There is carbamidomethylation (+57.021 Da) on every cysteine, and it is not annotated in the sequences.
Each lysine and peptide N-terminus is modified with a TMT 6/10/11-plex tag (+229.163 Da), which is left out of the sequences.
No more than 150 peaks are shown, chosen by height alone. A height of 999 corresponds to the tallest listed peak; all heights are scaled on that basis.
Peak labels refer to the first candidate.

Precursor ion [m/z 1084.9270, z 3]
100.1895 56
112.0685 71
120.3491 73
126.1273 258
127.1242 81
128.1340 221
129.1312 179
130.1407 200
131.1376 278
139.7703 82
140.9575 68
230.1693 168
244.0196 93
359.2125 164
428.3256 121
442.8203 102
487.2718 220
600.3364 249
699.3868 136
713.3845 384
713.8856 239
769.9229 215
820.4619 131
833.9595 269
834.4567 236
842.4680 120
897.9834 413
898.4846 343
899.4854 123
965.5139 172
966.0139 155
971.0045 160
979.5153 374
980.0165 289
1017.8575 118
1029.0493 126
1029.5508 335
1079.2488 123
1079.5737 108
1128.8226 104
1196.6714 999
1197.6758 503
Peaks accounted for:
1196.67 y10
359.21 b1 +E
487.27 b2 +Q
600.34 b6^2
713.38 b8^2 +PE
769.92 b9^2 +L
833.96 b10^2 +Q
897.98 b11^2 +Q
979.52 b12^2 +Y
1029.05 b13^2 +V
971.00 b12-NH3^2
1079.25 p-NH3^3
230.17 intact tag
126.13 tag reporter
127.12 tag reporter
128.13 tag reporter
129.13 tag reporter
130.14 tag reporter
131.14 tag reporter
713.89 b8^2 13C
834.46 b10^2 13C
898.48 b11^2 13C
980.02 b12^2 13C
1079.57 p-NH3^3 13C
1197.68 y10 13C
Call: EQPEKEPELQQYVPQLQNNTILR, fairly high, 90%
Mods: only the fixed ones | Mass error: +1.1 ppm | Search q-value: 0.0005 | Protein match: Eukaryotic translation initiation factor 3 subunit A (EIF3A, A0ABI7WQT7) | Protein positions: 416-438 | Precursor neutral mass: 3251.759 Da

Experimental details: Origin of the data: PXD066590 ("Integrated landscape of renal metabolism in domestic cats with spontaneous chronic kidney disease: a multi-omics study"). Taxonomy: Felis catus. The study profiles metabolic reprogramming in the kidneys of domestic cats with spontaneous chronic kidney disease, comparing healthy controls, early-stage (IRIS 1/2) and late-stage (IRIS 3/4) CKD. Renal cortex and medulla proteomes were measured with TMT 6-plex multiplexing, with pooled reference channels in every set, alongside serum metabolomics and tissue RNA-seq. Proteolysis: trypsin. Source instrument: Orbitrap Fusion Lumos.